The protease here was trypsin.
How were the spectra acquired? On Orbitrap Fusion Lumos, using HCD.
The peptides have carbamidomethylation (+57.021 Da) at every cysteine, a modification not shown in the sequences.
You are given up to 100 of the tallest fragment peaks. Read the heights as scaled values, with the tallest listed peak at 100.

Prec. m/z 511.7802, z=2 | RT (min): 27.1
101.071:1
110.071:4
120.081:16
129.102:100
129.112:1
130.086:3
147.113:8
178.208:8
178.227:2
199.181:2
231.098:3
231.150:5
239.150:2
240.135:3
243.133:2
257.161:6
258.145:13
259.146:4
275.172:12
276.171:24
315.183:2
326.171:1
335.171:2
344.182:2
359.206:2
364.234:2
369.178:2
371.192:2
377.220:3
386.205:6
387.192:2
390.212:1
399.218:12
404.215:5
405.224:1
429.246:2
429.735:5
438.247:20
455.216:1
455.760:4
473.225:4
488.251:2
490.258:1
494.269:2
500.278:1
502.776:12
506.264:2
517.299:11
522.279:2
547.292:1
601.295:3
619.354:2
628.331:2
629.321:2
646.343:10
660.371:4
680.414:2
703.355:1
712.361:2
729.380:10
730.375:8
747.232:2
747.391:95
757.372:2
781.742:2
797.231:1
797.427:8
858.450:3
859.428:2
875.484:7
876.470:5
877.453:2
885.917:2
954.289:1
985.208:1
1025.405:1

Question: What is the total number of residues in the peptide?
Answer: 8 residues long.

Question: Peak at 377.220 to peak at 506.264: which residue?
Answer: Gap of 129.044 observed, consistent with residue mass 129.043 for glutamate (E).

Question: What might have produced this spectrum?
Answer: FKTELEQK (0.99)

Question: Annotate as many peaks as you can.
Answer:
- y1+, 147.113
- y2+, 275.172
- y3+, 404.215
- y4+, 517.299
- y5+, 646.343
- y6+, 747.391
- y7+, 875.484
- y7++, 438.247
- b2+, 276.171
- b3+, 377.220
- b4+, 506.264
- y1-H2O+, 129.102
- y1-NH3+, 130.086
- y2-H2O+, 257.161
- y2-NH3+, 258.145
- y3-H2O+, 386.205
- y3-NH3+, 387.192
- y4-NH3+, 500.278
- y5-H2O+, 628.331
- y5-NH3+, 629.321
- y6-H2O+, 729.380
- y7-H2O++, 429.246
- y7-NH3++, 429.735
- b2-NH3+, 259.146
- b3-H2O+, 359.206
- b4-H2O+, 488.251
- b6-H2O+, 730.375
- b7-NH3+, 859.428
- p-H2O++, 502.776
- int(TE), 231.098
- int(EL), 243.133
- int(TEL-H2O), 326.171
- int(TEL), 344.182
- int(LEQ), 371.192
- int(TELE), 473.225
- imm(Q), 101.071
- imm(F), 120.081

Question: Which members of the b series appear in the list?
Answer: b2, b3 and b4.

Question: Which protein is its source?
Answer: Complement C3 (LOC714514, A0A5F7ZKP5), residues 778 to 785.

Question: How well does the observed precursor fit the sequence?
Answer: The m/z should be 511.7795 in theory, so the error is +1.4 ppm.

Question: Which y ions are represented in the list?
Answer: y1, y2, y3, y4, y5, y6 and y7.